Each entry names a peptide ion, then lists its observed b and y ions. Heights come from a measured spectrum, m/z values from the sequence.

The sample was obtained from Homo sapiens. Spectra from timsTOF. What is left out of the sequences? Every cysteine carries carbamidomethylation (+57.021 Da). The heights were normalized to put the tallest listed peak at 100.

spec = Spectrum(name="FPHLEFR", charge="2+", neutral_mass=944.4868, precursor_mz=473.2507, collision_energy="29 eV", masses=[322.187, 382.187, 451.230, 564.314, 624.314, 701.373, 798.426], heights=[27, 20, 28, 100, 29, 68, 36], label=["y2", "b3", "y3", "y4", "b5", "y5", "y6"])

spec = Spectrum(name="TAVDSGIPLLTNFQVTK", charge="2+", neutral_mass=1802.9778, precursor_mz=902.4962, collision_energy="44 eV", masses=[387.187, 531.241, 644.325, 741.378, 837.446, 950.531, 1160.667, 1273.751], heights=[86, 70, 100, 39, 64, 72, 51, 49], label=["b4", "b6", "b7", "b8", "y7", "y8", "y10", "y11"])

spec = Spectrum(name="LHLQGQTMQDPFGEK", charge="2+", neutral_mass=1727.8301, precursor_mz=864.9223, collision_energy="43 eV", masses=[251.150, 364.234, 492.293, 549.314, 577.298, 677.373, 692.325, 820.384, 951.424, 1052.472, 1152.547, 1237.552, 1478.694], heights=[81, 57, 53, 68, 89, 100, 67, 40, 51, 50, 40, 26, 38], label=["b2", "b3", "b4", "b5", "y5", "b6", "y6", "y7", "y8", "y9", "b10", "y11", "y13"])

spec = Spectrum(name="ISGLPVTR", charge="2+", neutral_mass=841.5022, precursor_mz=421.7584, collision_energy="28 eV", masses=[258.145, 276.167, 375.235, 468.282, 567.350, 585.372, 729.425], heights=[67, 100, 53, 88, 46, 57, 62], label=["b3", "y2", "y3", "b5", "b6", "y5", "y7"])

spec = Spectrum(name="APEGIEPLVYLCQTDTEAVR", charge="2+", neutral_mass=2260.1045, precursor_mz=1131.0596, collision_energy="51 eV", masses=[298.140, 345.224, 355.161, 468.245, 474.267, 575.315, 597.288, 690.342, 694.341, 791.389, 807.425, 906.493, 919.448, 1079.479, 1182.641, 1355.626, 1454.694, 1664.831], heights=[90, 55, 39, 46, 42, 42, 100, 33, 25, 28, 52, 47, 10, 39, 32, 29, 27, 19], label=["b3", "y3", "b4", "b5", "y4", "y5", "b6", "y6", "b7", "y7", "b8", "b9", "y8", "y9", "b11", "y11", "y12", "y14"])

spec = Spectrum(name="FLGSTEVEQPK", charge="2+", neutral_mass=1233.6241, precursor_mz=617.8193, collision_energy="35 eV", masses=[318.181, 372.224, 405.213, 501.267, 600.335, 729.378, 830.425, 863.415, 917.457, 974.479, 1088.526], heights=[46, 58, 42, 66, 47, 100, 46, 40, 55, 76, 22], label=["b3", "y3", "b4", "y4", "y5", "y6", "y7", "b8", "y8", "y9", "b10"])

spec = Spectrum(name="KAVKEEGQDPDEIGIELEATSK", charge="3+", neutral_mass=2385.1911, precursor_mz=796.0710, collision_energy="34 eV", masses=[343.198, 530.798, 648.356, 663.812, 685.388, 701.359, 720.354, 777.399, 805.407, 869.928, 870.468, 890.483, 926.470, 947.504, 985.495, 1060.589, 1077.034, 1082.548], heights=[88, 48, 45, 84, 44, 42, 48, 24, 100, 72, 68, 48, 67, 60, 46, 40, 65, 17], label=["b6^2", "y10^2", "y6", "b12^2", "b6", "y13^2", "b13^2", "y7", "b15^2", "b16^2", "b8", "y8", "b17^2", "y9", "b9", "y10", "b20^2", "b10"])

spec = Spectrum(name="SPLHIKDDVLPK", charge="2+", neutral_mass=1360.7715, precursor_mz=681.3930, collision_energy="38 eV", masses=[244.166, 357.250, 435.235, 456.318, 548.319, 676.414, 791.441, 814.467, 906.468, 927.551, 1005.536, 1064.610, 1118.620, 1177.694], heights=[86, 62, 100, 55, 59, 46, 27, 64, 67, 39, 97, 49, 94, 53], label=["y2", "y3", "b4", "y4", "b5", "b6", "b7", "y7", "b8", "y8", "b9", "y9", "b10", "y10"])

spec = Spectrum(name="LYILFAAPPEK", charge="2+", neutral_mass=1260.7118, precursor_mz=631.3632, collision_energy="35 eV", masses=[277.155, 470.261, 541.298, 759.404, 872.488, 985.572, 1148.635], heights=[39, 66, 92, 72, 100, 92, 65], label=["b2", "y4", "y5", "y7", "y8", "y9", "y10"])

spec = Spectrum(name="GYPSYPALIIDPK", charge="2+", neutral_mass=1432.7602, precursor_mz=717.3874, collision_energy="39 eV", masses=[244.166, 318.145, 359.193, 472.277, 568.240, 769.482, 866.535, 1116.630], heights=[100, 58, 41, 54, 74, 82, 51, 69], label=["y2", "b3", "y3", "y4", "b5", "y7", "y8", "y10"])

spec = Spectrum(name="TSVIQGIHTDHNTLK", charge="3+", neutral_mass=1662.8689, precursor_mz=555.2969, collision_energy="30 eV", masses=[189.087, 260.197, 288.155, 401.239, 475.287, 483.244, 529.298, 568.296, 612.346, 632.326, 652.323, 688.868, 727.373, 738.402, 781.918, 828.421, 965.480, 1078.564, 1135.585], heights=[32, 39, 50, 23, 20, 24, 33, 43, 44, 77, 13, 100, 25, 87, 35, 41, 21, 30, 35], label=["b2", "y2", "b3", "b4", "y4", "y8^2", "b5", "y10^2", "y5", "y11^2", "b12^2", "y12^2", "y6", "y13^2", "y14^2", "y7", "y8", "y9", "y10"])

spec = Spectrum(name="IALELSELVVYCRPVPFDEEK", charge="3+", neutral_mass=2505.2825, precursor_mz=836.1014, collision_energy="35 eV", masses=[427.255, 520.225, 540.339, 720.335, 756.414, 764.346, 819.403, 863.415, 875.945, 920.505, 960.467, 983.983, 1040.525, 1105.046, 1161.588], heights=[42, 34, 45, 66, 21, 41, 56, 30, 60, 100, 51, 69, 60, 50, 31], label=["b4", "y4", "b5", "y11^2", "b7", "y6", "y13^2", "y7", "y14^2", "b16^2", "y8", "y16^2", "y17^2", "y18^2", "y19^2"])